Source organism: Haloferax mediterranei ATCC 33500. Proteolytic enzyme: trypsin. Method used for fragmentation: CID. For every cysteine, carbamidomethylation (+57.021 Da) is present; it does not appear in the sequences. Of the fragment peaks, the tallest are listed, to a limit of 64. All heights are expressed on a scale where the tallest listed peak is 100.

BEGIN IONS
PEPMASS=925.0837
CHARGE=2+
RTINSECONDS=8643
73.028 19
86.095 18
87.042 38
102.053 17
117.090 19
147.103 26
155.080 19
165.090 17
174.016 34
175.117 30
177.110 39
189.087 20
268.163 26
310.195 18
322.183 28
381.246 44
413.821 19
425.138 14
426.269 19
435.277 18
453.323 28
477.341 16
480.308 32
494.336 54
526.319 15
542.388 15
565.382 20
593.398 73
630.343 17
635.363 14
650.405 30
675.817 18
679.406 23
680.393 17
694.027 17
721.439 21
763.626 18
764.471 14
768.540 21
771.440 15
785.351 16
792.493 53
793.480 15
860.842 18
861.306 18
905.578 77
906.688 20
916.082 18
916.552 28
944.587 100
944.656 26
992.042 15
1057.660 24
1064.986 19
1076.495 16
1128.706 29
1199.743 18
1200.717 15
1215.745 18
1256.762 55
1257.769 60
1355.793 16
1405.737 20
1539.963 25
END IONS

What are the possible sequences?
LPVALVGAALPLVSLLFR, very high, 99%

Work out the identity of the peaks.
86.095 → Imm-L/I
175.117 → y1
268.163 → internal PVA
322.183 → y2
381.246 → b4
494.336 → b5
593.398 → b6
792.493 → b9
905.578 → b10
916.082 → precursor-H2O 2+
916.552 → precursor-NH3 2+
944.587 → y8
1057.660 → y9
1128.706 → y10
1199.743 → y11
1256.762 → y12
1257.769 → y12 isotope
1539.963 → y15

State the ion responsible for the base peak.
The peak at m/z 944.587 belongs to y8, i.e. the last 8 residues (PLVSLLFR), charge 1+.

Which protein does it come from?
Dolichyl-phosphate-mannose-protein mannosyltransferase (HFX_1543, I3R4U0), residues 88 to 105.

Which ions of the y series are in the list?
y1, y2, y8, y9, y10, y11, y12 and y15.